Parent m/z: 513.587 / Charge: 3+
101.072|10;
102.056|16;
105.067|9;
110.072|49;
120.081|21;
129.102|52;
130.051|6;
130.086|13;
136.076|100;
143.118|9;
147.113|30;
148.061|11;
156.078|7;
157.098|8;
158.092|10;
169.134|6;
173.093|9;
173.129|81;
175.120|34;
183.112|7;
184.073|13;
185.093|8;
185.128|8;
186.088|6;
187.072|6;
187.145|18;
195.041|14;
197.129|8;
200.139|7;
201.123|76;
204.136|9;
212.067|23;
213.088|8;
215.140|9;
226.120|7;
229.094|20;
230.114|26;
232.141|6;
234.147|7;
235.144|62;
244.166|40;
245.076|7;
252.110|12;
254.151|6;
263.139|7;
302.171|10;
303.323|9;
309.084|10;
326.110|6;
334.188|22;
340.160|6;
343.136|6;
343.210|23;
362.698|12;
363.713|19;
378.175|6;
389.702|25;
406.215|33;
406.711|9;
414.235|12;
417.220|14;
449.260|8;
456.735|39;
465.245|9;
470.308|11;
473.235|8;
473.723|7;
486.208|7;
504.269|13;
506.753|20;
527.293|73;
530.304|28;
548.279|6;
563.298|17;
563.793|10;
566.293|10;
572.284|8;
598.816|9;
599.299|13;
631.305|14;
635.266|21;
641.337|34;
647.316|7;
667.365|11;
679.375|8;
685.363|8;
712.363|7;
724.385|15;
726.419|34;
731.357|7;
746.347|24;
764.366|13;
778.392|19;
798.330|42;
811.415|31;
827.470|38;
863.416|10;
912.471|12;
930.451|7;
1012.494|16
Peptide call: NNNALSFHNPSPAR [near certain]
Modifications: none; Calculated monoisotopic mass: 1537.7386 Da; Bonds covered: 9 of 13; Order not shown by the fragments: S6-F7, P10-S11, P12-A13
Fragment ions: 527.293 y5, 110.072 H immonium, 641.337 y6, 175.120 y1, 389.702 y7++, 212.067 b2-NH3, 343.210 y3, 120.081 F immonium, 506.753 y9++, 229.094 b2, 778.392 y7, 563.298 y10++, 1012.494 y9, 158.092 y1-NH3, 598.816 y11++, 647.316 y12-NH3++, 486.208 SFHN internal, 326.110 b3-NH3, 343.136 b3

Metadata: Enzymatic digestion was performed using trypsin. Precursor fragmentation: HCD.